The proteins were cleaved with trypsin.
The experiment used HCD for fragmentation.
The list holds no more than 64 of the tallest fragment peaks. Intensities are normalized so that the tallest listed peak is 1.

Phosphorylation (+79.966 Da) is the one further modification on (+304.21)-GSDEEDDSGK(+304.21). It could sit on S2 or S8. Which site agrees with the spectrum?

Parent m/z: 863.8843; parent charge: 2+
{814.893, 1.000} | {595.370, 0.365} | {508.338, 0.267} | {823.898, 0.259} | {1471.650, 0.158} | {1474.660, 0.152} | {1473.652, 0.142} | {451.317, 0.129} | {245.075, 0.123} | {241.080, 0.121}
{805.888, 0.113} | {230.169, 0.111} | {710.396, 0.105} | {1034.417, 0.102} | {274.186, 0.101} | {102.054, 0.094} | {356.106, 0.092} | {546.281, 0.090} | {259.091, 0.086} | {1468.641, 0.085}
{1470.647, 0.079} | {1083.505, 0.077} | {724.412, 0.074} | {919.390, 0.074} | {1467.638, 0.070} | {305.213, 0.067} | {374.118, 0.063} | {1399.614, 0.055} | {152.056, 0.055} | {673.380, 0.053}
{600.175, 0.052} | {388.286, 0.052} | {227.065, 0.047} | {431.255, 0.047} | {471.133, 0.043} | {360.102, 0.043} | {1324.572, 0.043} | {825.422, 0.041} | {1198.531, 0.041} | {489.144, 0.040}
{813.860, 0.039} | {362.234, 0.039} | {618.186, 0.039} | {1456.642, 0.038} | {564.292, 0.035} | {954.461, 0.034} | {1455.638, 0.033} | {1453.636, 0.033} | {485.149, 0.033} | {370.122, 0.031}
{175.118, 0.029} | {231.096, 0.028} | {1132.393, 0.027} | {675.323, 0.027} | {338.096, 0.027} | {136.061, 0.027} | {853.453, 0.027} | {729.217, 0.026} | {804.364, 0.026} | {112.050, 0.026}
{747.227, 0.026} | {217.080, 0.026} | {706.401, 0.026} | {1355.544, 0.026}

Supporting ion data: y3 at 595.370, y4 at 710.396 and y7 at 1083.505. Fit: S2, not S8. S2 bears the modification, and the peptide is (+304.21)-GS(+79.97)DEEDDSGK(+304.21).

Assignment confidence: almost certain
Interpreted peaks: prec-H3PO4++ (814.89) | y3 (595.37) | y2 (508.34) | y1 (451.32) | internal DE (245.08) | internal EE-H2O (241.08) | y4 (710.40) | b7-H3PO4 (1034.42) | E immonium (102.05) | internal DEE-H2O (356.11) | b3-H3PO4 (546.28) | internal EE (259.09) | y7 (1083.51) | b6-H3PO4 (919.39) | tag ion (305.21) | internal DEE (374.12) | internal DE-H2O (227.07) | b2-H3PO4 (431.26) | internal EDD (360.10) | y5 (825.42) | y8 (1198.53) | internal DEED (489.14) | b1 (362.23) | y6 (954.46) | internal EE-CO (231.10) | b7 (1132.39) | b4-H3PO4 (675.32) | b5-H3PO4 (804.36) | internal DE-CO (217.08)